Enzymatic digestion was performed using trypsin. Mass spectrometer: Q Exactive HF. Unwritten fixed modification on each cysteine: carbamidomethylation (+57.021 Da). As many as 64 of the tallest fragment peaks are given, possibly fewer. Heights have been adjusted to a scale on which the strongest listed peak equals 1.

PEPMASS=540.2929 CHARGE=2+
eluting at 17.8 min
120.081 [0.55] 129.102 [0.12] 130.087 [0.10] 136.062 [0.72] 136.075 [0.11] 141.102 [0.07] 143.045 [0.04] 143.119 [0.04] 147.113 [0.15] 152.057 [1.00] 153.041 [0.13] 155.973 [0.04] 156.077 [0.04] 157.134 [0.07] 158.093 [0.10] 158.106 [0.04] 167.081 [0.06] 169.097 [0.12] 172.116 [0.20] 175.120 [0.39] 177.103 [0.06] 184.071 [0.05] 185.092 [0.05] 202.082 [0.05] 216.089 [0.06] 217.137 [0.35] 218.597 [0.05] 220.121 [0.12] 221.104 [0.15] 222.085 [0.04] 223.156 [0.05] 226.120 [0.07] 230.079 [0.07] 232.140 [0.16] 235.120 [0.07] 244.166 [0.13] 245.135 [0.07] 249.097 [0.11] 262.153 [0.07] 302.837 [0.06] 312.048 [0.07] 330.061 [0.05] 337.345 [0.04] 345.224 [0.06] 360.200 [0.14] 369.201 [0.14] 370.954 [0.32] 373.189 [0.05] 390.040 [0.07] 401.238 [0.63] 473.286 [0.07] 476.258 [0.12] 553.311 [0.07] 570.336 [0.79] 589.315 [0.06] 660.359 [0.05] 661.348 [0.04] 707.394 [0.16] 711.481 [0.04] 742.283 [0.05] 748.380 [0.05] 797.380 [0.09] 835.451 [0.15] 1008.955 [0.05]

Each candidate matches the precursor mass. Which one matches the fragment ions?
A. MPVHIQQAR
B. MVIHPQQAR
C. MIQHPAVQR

Candidate C, MIQHPAVQR. Matched b and y ions per candidate: 1 for A, 1 for B and 7 for C.

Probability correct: 99%
Peak assignments:
158.093: y1-NH3
175.120: y1
217.137: a2
245.135: b2
373.189: b3
473.286: y4
476.258: internal IQHP
553.311: y5-NH3
570.336: y5
707.394: y6
835.451: y7